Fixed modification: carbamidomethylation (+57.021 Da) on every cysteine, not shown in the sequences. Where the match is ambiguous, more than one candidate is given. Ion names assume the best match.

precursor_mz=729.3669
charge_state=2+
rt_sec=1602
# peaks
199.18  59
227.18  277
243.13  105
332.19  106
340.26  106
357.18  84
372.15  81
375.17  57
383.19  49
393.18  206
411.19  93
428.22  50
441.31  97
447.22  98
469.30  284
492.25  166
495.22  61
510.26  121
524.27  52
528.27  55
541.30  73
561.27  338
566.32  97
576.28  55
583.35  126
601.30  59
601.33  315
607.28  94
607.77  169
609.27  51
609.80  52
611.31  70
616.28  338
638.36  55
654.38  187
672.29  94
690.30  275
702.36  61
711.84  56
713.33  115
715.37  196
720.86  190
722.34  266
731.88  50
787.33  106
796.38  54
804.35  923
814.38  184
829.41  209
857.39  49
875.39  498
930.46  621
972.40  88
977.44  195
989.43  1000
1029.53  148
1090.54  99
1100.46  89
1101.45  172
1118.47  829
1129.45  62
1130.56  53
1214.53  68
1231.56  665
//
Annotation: no assignments
Sequence: none found
Precursor neutral mass: 1456.719 Da

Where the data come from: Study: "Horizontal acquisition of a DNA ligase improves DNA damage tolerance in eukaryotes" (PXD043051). Taxon: Adineta vaga. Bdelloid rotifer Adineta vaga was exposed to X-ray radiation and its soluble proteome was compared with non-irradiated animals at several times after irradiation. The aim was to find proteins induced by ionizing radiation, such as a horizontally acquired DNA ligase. Conditions of this sample: material: whole animal soluble protein extract. Proteolysis: trypsin. Instrument for these spectra: timsTOF Pro.